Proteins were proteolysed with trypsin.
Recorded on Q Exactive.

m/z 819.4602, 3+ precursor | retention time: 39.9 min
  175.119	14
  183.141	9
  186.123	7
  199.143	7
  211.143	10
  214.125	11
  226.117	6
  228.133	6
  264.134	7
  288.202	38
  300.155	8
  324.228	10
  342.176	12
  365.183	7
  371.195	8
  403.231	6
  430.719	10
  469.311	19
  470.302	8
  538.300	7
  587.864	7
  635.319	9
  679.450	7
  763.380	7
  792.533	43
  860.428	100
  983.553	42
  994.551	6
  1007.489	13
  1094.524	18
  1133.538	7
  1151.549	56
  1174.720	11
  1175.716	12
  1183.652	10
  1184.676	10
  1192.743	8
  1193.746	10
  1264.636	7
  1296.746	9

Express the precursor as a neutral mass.
The expression (m/z − 1.00728) × 3 evaluates to 2455.359 Da.

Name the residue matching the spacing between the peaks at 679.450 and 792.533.
The gap is 113.083, which matches leucine or isoleucine (L/I), residue mass 113.084.

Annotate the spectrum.
175.12,y1
288.20,y2
403.23,y3
635.32,y5
763.38,y6
860.43,y7
430.72,y7++
1007.49,y8
1094.52,y9
1151.55,y10
1264.64,y11
469.31,b4
679.45,b6
792.53,b7
1192.74,b11
1133.54,y10-H2O
1174.72,b11-H2O
1175.72,b11-NH3
587.86,b11-H2O++
211.14,internal-LP
226.12,internal-PQ
228.13,internal-LN
300.16,internal-PTT
324.23,internal-LPI
1193.75,b11 M+1

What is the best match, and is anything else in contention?
KLNLPILPTTTIGSFPQTMDLR
Estimated confidence: high, 99%

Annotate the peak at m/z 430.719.
m/z 430.719 is assigned as y7++, that is, the last 7 residues (PQTMDLR), charge 2+.

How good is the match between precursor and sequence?
Expected m/z 819.4576; deviation +3.2 ppm.